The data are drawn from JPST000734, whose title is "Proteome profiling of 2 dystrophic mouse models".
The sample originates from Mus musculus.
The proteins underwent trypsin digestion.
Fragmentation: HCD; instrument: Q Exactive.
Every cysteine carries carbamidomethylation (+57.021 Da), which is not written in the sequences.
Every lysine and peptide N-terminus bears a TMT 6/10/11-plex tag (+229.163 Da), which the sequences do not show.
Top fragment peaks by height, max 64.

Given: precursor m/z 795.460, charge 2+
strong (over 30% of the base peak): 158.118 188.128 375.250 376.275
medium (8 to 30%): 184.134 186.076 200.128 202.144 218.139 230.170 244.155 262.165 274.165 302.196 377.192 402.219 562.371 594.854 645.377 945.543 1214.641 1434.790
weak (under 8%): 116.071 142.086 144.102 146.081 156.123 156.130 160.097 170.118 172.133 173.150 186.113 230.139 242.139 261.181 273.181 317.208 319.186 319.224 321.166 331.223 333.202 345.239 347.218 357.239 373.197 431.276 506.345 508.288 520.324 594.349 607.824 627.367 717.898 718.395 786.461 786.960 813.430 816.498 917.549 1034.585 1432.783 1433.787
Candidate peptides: {"GDKGEPGDK": 0.90}
Modifications: only the fixed ones
Elemental formula: C60[13C]12H119N14[15N]3O22
Calculated mass: 1588.9029 Da
Share of listed intensity explained: 26%
Bonds covered: 4 of 8
Residues whose order the peaks leave open: G1-D2, K3-G4, P6-D8
Matched peaks: 230.170 cleaved tag, 376.275 y1, 402.219 b2, 594.854 y7 2+, 607.824 b8 2+, 627.367 y4-H2O, 645.377 y4, 786.461 p-H2O 2+, 786.960 p-H2O 2+ 13C, 813.430 y6-H2O, 816.498 b4, 917.549 a5, 945.543 b5, 1214.641 b8